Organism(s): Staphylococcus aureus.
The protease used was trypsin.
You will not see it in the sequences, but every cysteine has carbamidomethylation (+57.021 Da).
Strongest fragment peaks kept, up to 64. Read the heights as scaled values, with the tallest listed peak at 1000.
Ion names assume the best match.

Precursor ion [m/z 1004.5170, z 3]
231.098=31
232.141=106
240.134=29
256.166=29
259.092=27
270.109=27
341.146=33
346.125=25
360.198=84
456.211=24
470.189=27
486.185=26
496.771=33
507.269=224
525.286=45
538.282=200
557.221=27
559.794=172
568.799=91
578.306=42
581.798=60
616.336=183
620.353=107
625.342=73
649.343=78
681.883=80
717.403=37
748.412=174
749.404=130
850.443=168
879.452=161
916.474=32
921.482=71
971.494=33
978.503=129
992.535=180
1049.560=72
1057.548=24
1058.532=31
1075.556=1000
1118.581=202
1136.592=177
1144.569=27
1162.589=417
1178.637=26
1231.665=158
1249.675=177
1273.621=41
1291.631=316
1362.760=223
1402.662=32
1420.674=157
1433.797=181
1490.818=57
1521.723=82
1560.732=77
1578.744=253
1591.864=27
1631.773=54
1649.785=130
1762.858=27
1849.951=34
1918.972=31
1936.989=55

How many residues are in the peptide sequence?
Peptide length = 31 residues.

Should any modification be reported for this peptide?
No modifications to list.

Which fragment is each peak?
231.10 TE internal; 232.14 y2; 256.17 b3; 259.09 EE internal; 346.13 EES internal; 360.20 y3; 456.21 PGATE internal; 496.77 b11^2; 507.27 y4; 525.29 b12^2; 538.28 y10^2; 559.79 b13-H2O^2; 568.80 b13^2; 578.31 b7; 581.80 y11^2; 616.34 b14-H2O^2; 620.35 y5; 625.34 b14^2; 649.34 b8; 681.88 b15^2; 717.40 b16^2; 748.41 b9; 850.44 y7; 879.45 b10; 916.47 b20-H2O^2; 921.48 y8; 978.50 y9; 992.54 b11; 1049.56 b12; 1057.55 y10-H2O; 1058.53 y10-NH3; 1075.56 y10; 1118.58 b13-H2O; 1136.59 b13; 1144.57 y11-H2O; 1162.59 y11; 1231.67 b14-H2O; 1249.68 b14; 1273.62 y12-H2O; 1291.63 y12; 1362.76 b15; 1402.66 y13-H2O; 1420.67 y13; 1433.80 b16; 1490.82 b17; 1521.72 y14; 1560.73 y15-H2O; 1578.74 y15; 1591.86 b18; 1631.77 y16-H2O; 1649.79 y16; 1762.86 y17; 1849.95 b20; 1918.97 b21-H2O; 1936.99 b21

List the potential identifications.
1) ALAAGGHAVMLGSLLAGTEESPGATEIFQGR, 99%